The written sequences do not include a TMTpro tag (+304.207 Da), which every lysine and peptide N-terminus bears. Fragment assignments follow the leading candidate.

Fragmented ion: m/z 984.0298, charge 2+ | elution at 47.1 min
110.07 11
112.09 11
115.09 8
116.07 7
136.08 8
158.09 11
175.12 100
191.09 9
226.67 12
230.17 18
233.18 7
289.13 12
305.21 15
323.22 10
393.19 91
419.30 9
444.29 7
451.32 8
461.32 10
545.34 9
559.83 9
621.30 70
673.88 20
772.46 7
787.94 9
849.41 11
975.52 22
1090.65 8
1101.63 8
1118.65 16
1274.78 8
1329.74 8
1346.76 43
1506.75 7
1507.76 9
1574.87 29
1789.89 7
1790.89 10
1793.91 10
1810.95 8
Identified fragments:
mz,ion
175.12,y1 +R
393.19,y3 +SM
621.30,y5 +LD
849.41,y7 +ID
1506.75,y13
461.32,b1 +R
1118.65,b7
559.83,b7++
1346.76,b9 +ID
673.88,b9++
1574.87,b11 +LD
787.94,b11++
158.09,y1-NH3
289.13,y2-NH3
545.34,b2-NH3
772.46,b4-NH3
1101.63,b7-NH3
1329.74,b9-NH3
1090.65,a7
975.52,precursor-NH3++
112.09,immonium R-NH3
305.21,tag ion
1507.76,y13 isotope
Candidate peptides:
1. RTVQSLEIDLDSMR - 0.90
Modifications: only the fixed ones | Chemical formula: C76[13C]7H144N22[15N]2O28S | Calculated mass: 1966.0478 Da | Mass error: -1.4 ppm | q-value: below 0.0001 | Measured neutral mass: 1966.045 Da

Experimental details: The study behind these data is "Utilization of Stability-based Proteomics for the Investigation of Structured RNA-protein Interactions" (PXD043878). Sample: Homo sapiens. Conditions of this sample: strain: LNCaP; material: nuclear lysate. Protease: trypsin. Fragmentation was carried out by HCD, with Orbitrap Exploris 480 as the instrument.